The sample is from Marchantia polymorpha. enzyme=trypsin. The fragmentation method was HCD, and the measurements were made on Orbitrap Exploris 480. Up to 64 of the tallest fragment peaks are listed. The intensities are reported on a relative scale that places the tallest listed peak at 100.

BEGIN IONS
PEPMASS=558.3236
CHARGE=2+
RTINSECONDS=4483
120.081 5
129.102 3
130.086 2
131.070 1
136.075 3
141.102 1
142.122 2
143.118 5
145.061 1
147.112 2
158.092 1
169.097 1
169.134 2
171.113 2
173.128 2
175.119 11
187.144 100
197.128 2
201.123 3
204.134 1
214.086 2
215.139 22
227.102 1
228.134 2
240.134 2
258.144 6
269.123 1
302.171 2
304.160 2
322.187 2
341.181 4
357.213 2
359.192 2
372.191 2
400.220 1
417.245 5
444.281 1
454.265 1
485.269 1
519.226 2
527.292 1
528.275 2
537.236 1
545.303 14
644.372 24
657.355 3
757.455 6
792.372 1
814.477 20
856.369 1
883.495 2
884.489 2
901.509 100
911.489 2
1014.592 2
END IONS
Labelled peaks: y1 +R (175.119), y2 +E (304.160), y3 +L (417.245), y4 +Q (545.303), y5 +V (644.372), y6 +L (757.455), y7 +G (814.477), y8 +S (901.509), y9 +L (1014.592), b2 +TL (215.139), b3 +S (302.171), b4 +G (359.192), y1-NH3 (158.092), y3-NH3 (400.220), y4-H2O (527.292), y4-NH3 (528.275), y8-H2O (883.495), y8-NH3 (884.489), b2-H2O (197.128), b4-H2O (341.181), b5-H2O (454.265), a2 (187.144), internal GL-CO (143.118), internal SG (145.061), internal GL (171.113), internal LS-CO (173.128), internal LS (201.123), internal VQ (228.134), internal LSG-H2O (240.134), internal LSG (258.144), internal SGLV (357.213)
Match: TLSGLVQLER
Reliability: 0.99
Error: -1.8 ppm; Bond coverage: 9 of 9; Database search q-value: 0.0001; Order not shown by the fragments: none